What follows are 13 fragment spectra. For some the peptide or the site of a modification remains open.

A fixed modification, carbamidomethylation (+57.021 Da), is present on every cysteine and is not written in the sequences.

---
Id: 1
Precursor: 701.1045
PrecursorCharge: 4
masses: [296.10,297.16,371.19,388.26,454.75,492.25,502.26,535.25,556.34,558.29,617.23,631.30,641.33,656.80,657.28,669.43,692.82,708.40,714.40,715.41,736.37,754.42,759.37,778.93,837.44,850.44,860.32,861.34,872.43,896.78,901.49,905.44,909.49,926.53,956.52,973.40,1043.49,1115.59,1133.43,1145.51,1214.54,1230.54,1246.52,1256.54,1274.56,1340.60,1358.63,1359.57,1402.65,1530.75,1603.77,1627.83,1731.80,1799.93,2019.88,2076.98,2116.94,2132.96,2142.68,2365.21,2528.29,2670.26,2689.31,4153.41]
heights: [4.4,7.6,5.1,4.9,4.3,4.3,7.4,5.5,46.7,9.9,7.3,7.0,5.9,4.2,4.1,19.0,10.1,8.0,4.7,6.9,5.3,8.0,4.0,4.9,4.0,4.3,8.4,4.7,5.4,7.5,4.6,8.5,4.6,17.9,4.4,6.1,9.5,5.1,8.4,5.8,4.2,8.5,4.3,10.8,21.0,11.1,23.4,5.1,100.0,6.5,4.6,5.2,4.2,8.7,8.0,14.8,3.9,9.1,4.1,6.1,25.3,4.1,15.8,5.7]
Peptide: LCYNSN(+0.98)HENLKPQYLEQLPAQLK (prob. 45%) / LCYN(+0.98)SNHENLKPQYLEQLPAQLK (prob. 40%) / LCYNSNHEN(+0.98)LKPQYLEQLPAQLK (prob. 10%)
Positional isomers that this scan does not fully resolve.
Peaks accounted for (best match): 297.16 PAQ internal, 371.19 LEQ internal, 388.26 y3, 502.26 PQYL internal, 556.34 y5, 631.30 PQYLE internal, 669.43 y6, 714.40 y12++, 896.78 y22+++, 909.49 y8-NH3, 926.53 y8, 956.52 y16++, 1133.43 b9, 1246.52 b10, 2132.96 b17, 2365.21 y20, 2528.29 y21, 2670.26 y22-H2O

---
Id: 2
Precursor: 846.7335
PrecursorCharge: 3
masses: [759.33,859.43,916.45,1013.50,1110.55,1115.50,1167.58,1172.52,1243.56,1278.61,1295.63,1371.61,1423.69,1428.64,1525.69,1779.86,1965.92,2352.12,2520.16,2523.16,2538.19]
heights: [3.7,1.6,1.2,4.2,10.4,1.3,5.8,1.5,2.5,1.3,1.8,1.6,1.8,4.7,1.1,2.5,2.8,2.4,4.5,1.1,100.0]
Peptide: GESGNKGEP(+15.99)GSVGAQGPPGPSGEEGKR (prob. 35%)
Peaks accounted for: 759.33 b8, 859.43 y8, 916.45 y9, 1013.50 y10, 1110.55 y11, 1115.50 b12, 1167.58 y12, 1172.52 b13, 1243.56 b14, 1278.61 y13-NH3, 1295.63 y13, 1371.61 b15, 1423.69 y15, 1428.64 b16, 1525.69 b17, 1779.86 y19, 1965.92 y21, 2352.12 y25, 2538.19 prec

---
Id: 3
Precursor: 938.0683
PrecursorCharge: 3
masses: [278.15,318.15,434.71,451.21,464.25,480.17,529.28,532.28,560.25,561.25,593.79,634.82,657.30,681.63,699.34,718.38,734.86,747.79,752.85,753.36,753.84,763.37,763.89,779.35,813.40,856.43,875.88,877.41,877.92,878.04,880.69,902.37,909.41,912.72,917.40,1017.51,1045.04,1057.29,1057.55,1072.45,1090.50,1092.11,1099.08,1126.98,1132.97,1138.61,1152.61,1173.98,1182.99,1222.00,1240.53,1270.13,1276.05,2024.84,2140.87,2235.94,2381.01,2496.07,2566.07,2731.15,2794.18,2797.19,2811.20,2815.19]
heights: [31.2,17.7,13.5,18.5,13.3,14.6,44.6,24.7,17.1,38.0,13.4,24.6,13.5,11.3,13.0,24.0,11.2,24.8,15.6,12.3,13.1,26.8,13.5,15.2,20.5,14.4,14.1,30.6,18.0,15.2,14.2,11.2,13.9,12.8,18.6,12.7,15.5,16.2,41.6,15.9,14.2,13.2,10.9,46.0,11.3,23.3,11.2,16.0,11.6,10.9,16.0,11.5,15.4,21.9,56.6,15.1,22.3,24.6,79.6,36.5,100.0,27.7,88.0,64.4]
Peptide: M(+15.99)VANQLDNCMN(+0.98)GQMVEHLMDSVMK (prob. 70%)
Peaks accounted for: 278.15 y2, 318.15 b3, 464.25 y4, 560.25 b5, 752.85 y13++, 875.88 y15++, 1126.98 y19++, 2024.84 y17, 2235.94 y19-NH3, 2381.01 y20, 2566.07 y22

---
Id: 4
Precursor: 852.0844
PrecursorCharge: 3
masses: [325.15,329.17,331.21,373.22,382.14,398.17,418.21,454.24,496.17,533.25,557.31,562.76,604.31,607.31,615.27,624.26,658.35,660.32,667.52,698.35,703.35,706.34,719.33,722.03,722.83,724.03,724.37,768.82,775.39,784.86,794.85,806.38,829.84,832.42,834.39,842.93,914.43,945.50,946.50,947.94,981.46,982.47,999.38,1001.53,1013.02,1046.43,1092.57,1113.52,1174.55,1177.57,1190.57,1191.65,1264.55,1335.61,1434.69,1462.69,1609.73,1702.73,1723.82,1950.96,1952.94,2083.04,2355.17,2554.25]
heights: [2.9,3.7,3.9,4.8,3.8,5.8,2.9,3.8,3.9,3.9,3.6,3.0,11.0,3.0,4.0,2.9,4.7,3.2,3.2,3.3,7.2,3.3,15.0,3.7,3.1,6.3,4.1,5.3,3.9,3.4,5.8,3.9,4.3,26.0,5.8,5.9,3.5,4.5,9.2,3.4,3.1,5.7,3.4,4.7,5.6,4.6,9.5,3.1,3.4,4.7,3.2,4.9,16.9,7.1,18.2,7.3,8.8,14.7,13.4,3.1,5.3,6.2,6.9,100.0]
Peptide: AEQGSGPVSGEKDVVFLIDGSEGVR, carrying a sodium ion in place of a proton (+21.982 Da) at an undetermined site (prob. 90%)
Peaks accounted for: 331.21 y3, 604.31 y6, 624.26 b13-NH3++, 719.33 y7, 722.83 b15-H2O++, 832.42 y8, 842.93 y15++, 945.50 y9, 1013.02 y19++, 1092.57 y10, 1177.57 y23++, 1190.57 b24++, 1191.65 y11, 1264.55 b13, 1434.69 a15, 1462.69 b15, 1609.73 b16, 1950.96 b19, 2554.25 prec

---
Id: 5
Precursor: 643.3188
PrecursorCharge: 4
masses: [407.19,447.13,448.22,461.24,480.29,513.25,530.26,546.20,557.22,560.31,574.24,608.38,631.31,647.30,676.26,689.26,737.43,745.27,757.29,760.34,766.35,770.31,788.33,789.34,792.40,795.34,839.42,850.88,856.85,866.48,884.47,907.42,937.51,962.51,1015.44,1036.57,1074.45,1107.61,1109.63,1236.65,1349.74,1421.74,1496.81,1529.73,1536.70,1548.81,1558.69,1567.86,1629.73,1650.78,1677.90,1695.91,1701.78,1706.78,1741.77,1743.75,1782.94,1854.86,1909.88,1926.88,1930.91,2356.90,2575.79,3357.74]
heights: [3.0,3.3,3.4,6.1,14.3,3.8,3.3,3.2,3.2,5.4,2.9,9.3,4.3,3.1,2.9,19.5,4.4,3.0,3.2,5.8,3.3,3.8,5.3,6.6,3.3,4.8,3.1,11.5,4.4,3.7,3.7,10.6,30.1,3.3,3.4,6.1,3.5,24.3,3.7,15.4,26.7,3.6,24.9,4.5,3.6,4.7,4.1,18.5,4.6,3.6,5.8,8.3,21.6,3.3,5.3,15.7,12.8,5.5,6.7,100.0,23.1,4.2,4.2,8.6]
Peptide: LESEDDVSQAFLEAVAEEKPHVK (prob. 99%)
Calculated mass: 2569.2548 Da
Share of listed intensity explained: 43%
Peaks accounted for: 461.24 AFLE internal, 480.29 y4, 574.24 b5, 608.38 y5, 689.26 b6, 737.43 y6, 760.34 a7, 770.31 b7-H2O, 788.33 b7, 866.48 y7, 937.51 y8, 1036.57 y9, 1074.45 b10, 1107.61 y10, 1236.65 y11, 1349.74 y12, 1496.81 y13, 1567.86 y14, 1677.90 y15-H2O, 1695.91 y15, 1782.94 y16

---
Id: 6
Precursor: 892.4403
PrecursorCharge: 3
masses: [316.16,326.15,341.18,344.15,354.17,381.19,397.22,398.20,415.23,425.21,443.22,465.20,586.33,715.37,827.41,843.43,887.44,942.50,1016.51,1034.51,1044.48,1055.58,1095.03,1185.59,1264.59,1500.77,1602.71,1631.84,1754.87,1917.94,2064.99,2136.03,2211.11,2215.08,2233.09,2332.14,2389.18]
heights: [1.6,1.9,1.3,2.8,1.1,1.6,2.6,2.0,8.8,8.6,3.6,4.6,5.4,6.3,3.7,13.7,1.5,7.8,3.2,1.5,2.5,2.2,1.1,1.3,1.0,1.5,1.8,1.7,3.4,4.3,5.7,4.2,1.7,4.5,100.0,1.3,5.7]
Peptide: no peptide assigned

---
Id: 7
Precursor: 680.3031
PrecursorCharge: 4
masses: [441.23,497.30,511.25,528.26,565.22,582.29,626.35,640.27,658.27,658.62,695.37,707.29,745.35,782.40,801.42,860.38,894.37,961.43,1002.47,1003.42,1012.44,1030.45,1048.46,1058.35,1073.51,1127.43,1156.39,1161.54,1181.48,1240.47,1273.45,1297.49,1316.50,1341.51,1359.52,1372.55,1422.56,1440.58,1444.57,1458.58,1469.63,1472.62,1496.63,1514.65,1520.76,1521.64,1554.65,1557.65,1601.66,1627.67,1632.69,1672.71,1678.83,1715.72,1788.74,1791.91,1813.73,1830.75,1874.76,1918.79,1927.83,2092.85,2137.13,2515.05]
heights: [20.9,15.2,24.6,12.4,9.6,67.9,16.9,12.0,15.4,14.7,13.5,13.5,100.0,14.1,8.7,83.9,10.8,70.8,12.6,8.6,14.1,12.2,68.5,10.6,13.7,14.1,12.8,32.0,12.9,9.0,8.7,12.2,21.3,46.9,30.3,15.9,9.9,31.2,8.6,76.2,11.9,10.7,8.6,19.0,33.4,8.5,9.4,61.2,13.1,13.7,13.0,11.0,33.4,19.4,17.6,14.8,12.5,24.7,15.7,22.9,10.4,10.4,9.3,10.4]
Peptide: GKPTLESSSDAM(+15.99)TVVLSTDYANSYK + a calcium ion in place of two protons (+37.947 Da) (site open) (prob. 90%)
Peaks accounted for: 441.23 PTLE internal, 497.30 b5, 511.25 y4, 528.26 PTLES internal, 582.29 y5, 626.35 b6, 695.37 b7-H2O, 745.35 y6, 782.40 b8-H2O, 860.38 y7, 961.43 y8, 1003.42 y18++, 1030.45 y9-H2O, 1048.46 y9, 1161.54 y10, 1240.47 b12-H2O, 1341.51 b13-H2O, 1359.52 b13, 1440.58 b14-H2O, 1458.58 b14, 1557.65 b15, 1678.83 y15, 1813.73 y16-H2O, 1918.79 y17, 2092.85 y19, 2515.05 y23-H2O

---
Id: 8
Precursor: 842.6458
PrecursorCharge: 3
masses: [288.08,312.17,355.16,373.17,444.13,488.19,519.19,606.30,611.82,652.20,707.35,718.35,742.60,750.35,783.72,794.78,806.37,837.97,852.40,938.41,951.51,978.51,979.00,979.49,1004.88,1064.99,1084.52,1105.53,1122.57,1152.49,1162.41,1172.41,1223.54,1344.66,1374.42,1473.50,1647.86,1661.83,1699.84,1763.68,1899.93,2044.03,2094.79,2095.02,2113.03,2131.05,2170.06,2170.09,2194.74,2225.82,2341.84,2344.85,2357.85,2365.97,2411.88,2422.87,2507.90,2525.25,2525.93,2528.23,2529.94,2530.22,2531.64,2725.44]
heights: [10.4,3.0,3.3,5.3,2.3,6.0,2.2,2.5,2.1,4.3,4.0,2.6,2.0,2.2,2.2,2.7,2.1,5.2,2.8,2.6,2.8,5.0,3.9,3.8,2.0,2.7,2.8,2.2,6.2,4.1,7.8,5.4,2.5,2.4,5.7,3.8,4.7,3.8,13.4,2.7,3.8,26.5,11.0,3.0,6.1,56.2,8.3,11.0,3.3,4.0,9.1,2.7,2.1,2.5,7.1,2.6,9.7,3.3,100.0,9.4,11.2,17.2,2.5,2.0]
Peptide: NADMSEDMQQDAVDCATQAMEK + a potassium ion in place of a proton (+37.956 Da) (site open) (prob. 40%)
Peaks accounted for: 519.19 b5, 606.30 y5, 707.35 y6, 938.41 y8, 1152.49 y10, 1162.41 y20-NH3++, 1223.54 y11, 1374.42 b12, 1473.50 b13, 1763.68 y15, 2094.79 y18, 2225.82 y19, 2411.88 y21, 2525.93 prec

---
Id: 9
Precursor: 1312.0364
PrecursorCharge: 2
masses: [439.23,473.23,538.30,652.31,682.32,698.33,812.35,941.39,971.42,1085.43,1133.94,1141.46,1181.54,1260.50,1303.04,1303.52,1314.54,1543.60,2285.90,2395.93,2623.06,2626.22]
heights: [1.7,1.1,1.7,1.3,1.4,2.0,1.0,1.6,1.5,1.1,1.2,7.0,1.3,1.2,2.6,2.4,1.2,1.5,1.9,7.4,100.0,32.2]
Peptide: NLNPVCGTDMNTYSN(+0.98)ECTLCMK (prob. 45%) / NLNPVCGTDMN(+0.98)TYSNECTLCMK (prob. 40%)
Positional isomers that this scan does not fully resolve.
Peaks accounted for (best match): 439.23 b4, 538.30 b5, 652.31 y5, 698.33 b6, 812.35 y6, 941.39 y7, 971.42 b9, 1085.43 b10-NH3, 1141.46 y19++, 1303.04 prec-H2O++, 1303.52 prec-NH3++, 2395.93 y20, 2623.06 prec

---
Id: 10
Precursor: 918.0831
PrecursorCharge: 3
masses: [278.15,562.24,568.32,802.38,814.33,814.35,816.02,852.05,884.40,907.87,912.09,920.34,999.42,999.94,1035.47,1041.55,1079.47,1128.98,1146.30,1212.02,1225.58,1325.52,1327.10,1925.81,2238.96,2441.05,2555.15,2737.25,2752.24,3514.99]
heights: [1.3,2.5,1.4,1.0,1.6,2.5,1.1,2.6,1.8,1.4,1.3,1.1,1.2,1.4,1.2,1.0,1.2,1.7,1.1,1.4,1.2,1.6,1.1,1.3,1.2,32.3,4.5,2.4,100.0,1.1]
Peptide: TPLPSTSAAITINCHTCAYMNDDAK (prob. 60%)
Peaks accounted for: 562.24 y5, 814.35 y22+++, 852.05 y23+++, 912.09 prec-H2O+++, 999.42 y17++, 1128.98 y20++, 1212.02 y22-H2O++, 1325.52 y11, 2238.96 y20-H2O, 2441.05 y22, 2752.24 prec

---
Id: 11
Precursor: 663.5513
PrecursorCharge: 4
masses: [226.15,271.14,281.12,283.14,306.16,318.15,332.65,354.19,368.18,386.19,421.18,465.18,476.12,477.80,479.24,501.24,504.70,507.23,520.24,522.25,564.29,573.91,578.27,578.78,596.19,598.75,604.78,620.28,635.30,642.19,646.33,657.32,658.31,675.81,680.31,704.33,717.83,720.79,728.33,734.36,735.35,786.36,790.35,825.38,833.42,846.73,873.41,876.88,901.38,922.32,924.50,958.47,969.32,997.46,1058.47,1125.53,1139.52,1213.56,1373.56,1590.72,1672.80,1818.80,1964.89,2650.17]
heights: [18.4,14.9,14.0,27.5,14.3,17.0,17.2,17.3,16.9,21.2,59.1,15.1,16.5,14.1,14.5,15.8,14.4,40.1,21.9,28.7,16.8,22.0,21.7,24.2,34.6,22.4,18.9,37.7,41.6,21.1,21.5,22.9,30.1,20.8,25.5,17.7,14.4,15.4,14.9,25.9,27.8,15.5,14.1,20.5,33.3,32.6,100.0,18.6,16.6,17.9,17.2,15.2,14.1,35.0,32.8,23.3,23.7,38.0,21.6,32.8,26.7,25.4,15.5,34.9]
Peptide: PGQSHAGVVQYSHNQM(+15.99)QEHVDMR (prob. 98%)
Calculated mass: 2650.1765 Da
Share of listed intensity explained: 31%
Peaks accounted for: 281.12 b6-NH3++, 283.14 b3, 306.16 y2, 318.15 b7++, 421.18 y3, 479.24 a5, 507.23 b5, 578.27 b6, 635.30 b7, 657.32 y5, 734.36 b8, 786.36 y6, 790.35 y20+++, 833.42 b9, 901.38 y14-NH3++, 997.46 y8-CH4SO, 1590.72 b15, 1818.80 y14

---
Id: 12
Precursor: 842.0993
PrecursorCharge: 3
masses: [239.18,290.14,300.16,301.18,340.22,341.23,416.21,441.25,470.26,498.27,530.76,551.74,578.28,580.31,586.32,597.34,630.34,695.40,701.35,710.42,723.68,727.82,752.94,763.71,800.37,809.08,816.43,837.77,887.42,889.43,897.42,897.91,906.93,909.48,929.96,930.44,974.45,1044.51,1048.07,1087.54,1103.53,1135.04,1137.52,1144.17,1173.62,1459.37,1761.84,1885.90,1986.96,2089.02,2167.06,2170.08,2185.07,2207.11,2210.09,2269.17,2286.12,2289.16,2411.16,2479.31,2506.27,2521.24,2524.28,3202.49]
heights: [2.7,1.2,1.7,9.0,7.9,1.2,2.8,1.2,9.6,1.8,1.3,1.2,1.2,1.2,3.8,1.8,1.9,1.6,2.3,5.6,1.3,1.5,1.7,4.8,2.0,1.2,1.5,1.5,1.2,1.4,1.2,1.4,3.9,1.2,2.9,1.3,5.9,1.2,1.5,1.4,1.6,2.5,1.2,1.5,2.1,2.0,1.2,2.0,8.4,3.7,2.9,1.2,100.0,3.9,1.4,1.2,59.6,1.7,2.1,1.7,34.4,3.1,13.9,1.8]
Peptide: (+26.02)-VLTPTQVMNRPSSISWDGLDPGK (prob. 85%)
Calculated mass: 2523.2792 Da
Share of listed intensity explained: 65%
Peaks accounted for: 239.18 b2, 301.18 y3, 340.22 b3, 416.21 y4, 586.32 y6, 701.35 y7, 887.42 y8, 929.96 y17++, 974.45 y9, 1044.51 y19++, 1087.54 y10, 1135.04 y21-NH3++, 1986.96 y18, 2167.06 y20-H2O, 2185.07 y20, 2207.11 b20-NH3, 2286.12 y21, 2524.28 prec

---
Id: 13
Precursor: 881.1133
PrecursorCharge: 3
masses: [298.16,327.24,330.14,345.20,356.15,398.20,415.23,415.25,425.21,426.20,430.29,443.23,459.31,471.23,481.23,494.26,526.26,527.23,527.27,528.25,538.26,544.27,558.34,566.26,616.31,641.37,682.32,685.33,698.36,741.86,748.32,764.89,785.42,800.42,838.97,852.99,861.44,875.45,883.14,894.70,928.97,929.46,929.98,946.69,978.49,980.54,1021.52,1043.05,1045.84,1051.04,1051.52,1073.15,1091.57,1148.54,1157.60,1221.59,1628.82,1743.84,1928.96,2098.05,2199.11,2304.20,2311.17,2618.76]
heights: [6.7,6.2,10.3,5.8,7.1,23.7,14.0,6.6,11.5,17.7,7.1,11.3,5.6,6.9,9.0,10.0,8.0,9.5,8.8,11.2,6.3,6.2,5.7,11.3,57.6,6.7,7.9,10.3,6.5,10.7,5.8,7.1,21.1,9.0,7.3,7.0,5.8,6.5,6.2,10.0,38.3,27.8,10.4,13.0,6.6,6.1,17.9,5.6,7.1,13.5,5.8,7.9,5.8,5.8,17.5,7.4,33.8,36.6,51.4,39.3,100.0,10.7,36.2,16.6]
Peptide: GGNTLTGLALN(+0.98)FIFENSFKPEAGSR (prob. 80%) / GGNTLTGLALNFIFEN(+0.98)SFKPEAGSR (prob. 10%)
Positional isomers that this scan does not fully resolve.
Peaks accounted for (best match): 330.14 b4, 415.23 a5, 425.21 b5-H2O, 426.20 b5-NH3, 443.23 b5, 481.23 y9-NH3++, 526.26 b6-H2O, 538.26 y10-NH3++, 544.27 b6, 616.31 y6, 785.42 b9, 875.45 prec-NH3+++, 928.97 y16++, 978.49 y9, 1221.59 y11, 1628.82 y14, 1743.84 y15, 2098.05 y19, 2199.11 y20

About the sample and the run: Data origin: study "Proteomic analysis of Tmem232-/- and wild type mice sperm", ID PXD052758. Taxonomy: Mus musculus. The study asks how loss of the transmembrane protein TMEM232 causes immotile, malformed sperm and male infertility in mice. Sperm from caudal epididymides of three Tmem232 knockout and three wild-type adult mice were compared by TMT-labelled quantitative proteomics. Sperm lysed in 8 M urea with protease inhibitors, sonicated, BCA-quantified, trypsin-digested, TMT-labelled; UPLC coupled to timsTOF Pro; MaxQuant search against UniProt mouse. The digestion used trypsin. The instrument used was timsTOF Pro. Note that fragments of known charge are reported as if singly charged.